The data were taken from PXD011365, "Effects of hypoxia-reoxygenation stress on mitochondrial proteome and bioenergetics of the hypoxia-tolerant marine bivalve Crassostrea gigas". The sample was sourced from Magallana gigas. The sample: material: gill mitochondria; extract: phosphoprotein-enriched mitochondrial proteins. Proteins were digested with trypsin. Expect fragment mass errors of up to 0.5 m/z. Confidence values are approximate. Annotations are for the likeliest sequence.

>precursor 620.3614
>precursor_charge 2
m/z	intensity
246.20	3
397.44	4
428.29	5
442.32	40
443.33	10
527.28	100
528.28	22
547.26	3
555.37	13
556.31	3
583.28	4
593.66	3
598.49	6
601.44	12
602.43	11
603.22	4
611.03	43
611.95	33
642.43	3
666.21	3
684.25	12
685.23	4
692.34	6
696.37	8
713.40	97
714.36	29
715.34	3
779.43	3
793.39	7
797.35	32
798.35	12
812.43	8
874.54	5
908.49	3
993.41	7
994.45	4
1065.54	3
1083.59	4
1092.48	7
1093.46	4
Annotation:
428.29,y4
527.28,y5 +V
642.43,y6 +D
1083.59,y11
598.49,b6
713.40,b7 +D
812.43,b8 +V
908.49,y9-NH3
696.37,b7-NH3
611.03,precursor-H2O²⁺
528.28,y5 13C
714.36,b7 13C
Best match: RTGAIVDVPVGR (probable)
Modified residues: none
Monoisotopic mass: 1238.7095 Da
Precursor mass error: -1.0 ppm
Share of listed intensity explained: 56%
Order not fixed by the main ion series: T2-V6, P9-R12